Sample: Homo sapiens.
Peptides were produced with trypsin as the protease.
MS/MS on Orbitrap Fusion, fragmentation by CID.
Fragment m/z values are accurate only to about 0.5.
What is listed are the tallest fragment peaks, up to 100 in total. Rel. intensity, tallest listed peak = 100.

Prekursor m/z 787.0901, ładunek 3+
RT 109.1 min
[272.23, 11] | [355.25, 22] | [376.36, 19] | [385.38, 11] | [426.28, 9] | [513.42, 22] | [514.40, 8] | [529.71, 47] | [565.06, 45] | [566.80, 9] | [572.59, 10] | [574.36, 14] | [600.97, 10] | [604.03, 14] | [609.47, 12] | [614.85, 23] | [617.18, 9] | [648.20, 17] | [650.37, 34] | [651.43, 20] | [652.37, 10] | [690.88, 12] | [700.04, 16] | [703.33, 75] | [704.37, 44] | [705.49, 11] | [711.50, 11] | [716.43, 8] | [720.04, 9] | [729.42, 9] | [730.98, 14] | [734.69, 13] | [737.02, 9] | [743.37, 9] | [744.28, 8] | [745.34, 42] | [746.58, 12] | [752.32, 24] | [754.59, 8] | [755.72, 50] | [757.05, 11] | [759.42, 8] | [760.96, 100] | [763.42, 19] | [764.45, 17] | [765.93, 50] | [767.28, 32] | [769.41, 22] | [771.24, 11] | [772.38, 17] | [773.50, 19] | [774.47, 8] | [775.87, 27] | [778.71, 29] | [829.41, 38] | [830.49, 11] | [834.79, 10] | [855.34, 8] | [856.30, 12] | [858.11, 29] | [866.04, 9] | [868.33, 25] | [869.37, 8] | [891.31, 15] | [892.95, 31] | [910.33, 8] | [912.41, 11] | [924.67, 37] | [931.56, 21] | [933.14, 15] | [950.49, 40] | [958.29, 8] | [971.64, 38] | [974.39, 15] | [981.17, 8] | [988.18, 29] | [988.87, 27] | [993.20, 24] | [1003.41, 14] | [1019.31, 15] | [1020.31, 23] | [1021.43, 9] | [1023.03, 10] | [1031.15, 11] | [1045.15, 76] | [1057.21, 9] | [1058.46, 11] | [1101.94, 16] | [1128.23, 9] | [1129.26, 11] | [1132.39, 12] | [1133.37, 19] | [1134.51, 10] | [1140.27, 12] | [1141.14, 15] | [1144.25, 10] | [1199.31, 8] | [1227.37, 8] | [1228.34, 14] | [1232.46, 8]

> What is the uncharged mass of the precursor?
2358.248 Da, where the mass equals 3 times (m/z − 1.00728).

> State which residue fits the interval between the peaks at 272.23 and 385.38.
The separation is 113.15, consistent with leucine or isoleucine (L/I) at residue mass 113.08.

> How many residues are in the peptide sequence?
19 residues.

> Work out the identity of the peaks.
y2 +PR 272.23; y3 +L 385.38; y4 +Q 513.42; y5 +H 650.37; y6 +L 763.42; y9²⁺ +LQQ 566.80; y12²⁺ +EAV 716.43; y14²⁺ +PQ 829.41; b4 574.36; b5 +E 703.33; b9²⁺ 565.06; b10 +V 1227.37; b14²⁺ 855.34; b16²⁺ +HQ 988.18; y6-H2O 745.34; b7-H2O 910.33; y4+i 514.40; b5+i 704.37

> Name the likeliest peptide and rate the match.
[TMT6plex]-ESGAEPQEAVLQQLHQLPR
Probability correct: 99%

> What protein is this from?
Leucine-rich repeat-containing protein 45 (LRRC45, Q96CN5), residues 14 to 32.

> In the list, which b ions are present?
b4, b5, b9, b10, b14 and b16.

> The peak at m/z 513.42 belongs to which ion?
At m/z 513.42: y4, corresponding to the last 4 residues (QLPR), charge 1+.